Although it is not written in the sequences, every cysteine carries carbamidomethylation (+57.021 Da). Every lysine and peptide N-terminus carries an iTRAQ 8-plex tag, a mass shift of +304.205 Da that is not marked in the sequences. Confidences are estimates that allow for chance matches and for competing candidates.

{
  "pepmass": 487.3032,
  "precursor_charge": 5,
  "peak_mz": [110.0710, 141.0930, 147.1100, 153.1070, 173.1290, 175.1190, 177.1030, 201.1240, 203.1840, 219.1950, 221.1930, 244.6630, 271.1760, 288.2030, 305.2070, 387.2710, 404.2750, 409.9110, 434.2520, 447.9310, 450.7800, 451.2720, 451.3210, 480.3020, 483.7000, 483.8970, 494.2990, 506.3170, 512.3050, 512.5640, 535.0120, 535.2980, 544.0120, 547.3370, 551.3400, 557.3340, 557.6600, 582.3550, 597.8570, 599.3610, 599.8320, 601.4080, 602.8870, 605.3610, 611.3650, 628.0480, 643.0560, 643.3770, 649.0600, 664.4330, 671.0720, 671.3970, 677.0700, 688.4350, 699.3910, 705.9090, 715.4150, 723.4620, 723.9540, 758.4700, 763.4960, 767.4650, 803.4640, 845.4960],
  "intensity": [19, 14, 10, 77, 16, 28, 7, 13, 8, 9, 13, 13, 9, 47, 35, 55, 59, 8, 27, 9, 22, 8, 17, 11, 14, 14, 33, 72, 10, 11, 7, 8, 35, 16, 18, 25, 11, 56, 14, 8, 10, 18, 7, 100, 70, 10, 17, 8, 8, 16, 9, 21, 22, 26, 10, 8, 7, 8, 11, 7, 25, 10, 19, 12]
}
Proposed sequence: VFLVHSPKIDSITVLR [confident]
Molecular formula: C99[13C]14H190N28[15N]2O28 | Monoisotopic mass: 2431.4776 Da | Share of listed intensity explained: 60% | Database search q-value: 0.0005 | Protein match: Large ribosomal subunit protein bL19c (rpl19, A0T0C7) | Observed mass: 2431.480 Da | Residues the ladder does not order: P7-K8
Interpreted peaks:
- 175.1190: y1
- 288.2030: y2
- 387.2710: y3
- 244.6630: y4++
- 601.4080: y5
- 688.4350: y6
- 803.4640: y7
- 723.4620: y10++
- 557.3340: y12+++
- 628.0480: y14+++
- 677.0700: y15+++
- 404.2750: b1
- 551.3400: b2
- 664.4330: b3
- 763.4960: b4
- 450.7800: b5++
- 494.2990: b6++
- 506.3170: b8+++
- 544.0120: b9+++
- 582.3550: b10+++
- 611.3650: b11+++
- 649.0600: b12+++
- 271.1760: y2-NH3
- 671.3970: y6-NH3
- 483.7000: prec-H2O^5
- 483.8970: prec-NH3^5
- 173.1290: SI-CO internal
- 201.1240: SI internal
- 758.4700: PKID internal
- 845.4960: PKIDS internal
- 110.0710: Imm-H

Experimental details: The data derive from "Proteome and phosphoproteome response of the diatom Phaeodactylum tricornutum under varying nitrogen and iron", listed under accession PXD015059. Organism(s): Phaeodactylum tricornutum. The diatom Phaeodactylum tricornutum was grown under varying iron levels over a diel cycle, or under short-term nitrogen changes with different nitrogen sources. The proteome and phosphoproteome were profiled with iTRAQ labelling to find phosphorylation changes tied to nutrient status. Protein cleavage by trypsin. The peptides were measured on LTQ Orbitrap Velos.